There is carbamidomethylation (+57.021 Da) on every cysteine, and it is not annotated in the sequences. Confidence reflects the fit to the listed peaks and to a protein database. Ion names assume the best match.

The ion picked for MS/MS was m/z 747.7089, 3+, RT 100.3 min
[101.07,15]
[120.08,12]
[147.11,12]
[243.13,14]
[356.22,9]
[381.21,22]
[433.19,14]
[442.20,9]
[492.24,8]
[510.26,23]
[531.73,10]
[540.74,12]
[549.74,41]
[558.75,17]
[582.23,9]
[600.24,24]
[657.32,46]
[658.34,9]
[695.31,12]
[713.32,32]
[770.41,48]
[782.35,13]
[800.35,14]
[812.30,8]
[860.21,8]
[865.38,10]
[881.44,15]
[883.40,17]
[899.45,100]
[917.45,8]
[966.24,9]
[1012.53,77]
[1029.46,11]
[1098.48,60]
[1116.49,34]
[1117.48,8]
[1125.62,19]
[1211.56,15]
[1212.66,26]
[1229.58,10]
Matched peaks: 147.11 is y1 | 381.21 is y3 | 510.26 is y4 | 657.32 is y5 | 770.41 is y6 | 899.45 is y7 | 1012.53 is y8 | 1125.62 is y9 | 1212.66 is y10 | 600.24 is b4 | 713.32 is b5 | 800.35 is b6 | 1029.46 is b8 | 1116.49 is b9 | 558.75 is b9^2+ | 1229.58 is b10 | 492.24 is y4-H2O | 881.44 is y7-H2O | 582.23 is b4-H2O | 695.31 is b5-H2O | 782.35 is b6-H2O | 883.40 is b7-H2O | 442.20 is b7-H2O^2+ | 1098.48 is b9-H2O | 549.74 is b9-H2O^2+ | 1211.56 is b10-H2O | 243.13 is int IE | 356.22 is int LIE | 101.07 is Q immonium | 120.08 is F immonium
Ranked matches:
- (ac)-YHEQLSTQSLIELFESFK: 99%
Modifications: acetylation on the N-terminus
Theoretical neutral mass: 2240.1001 Da
Error: +2.1 ppm
Matched intensity: 89%
Cleavages seen: 12 of 17
Protein's organism: Homo sapiens
Observed mass: 2240.105 Da

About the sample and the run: Organism(s): Homo sapiens. For digestion, trypsin was used. Fragmentation | HCD.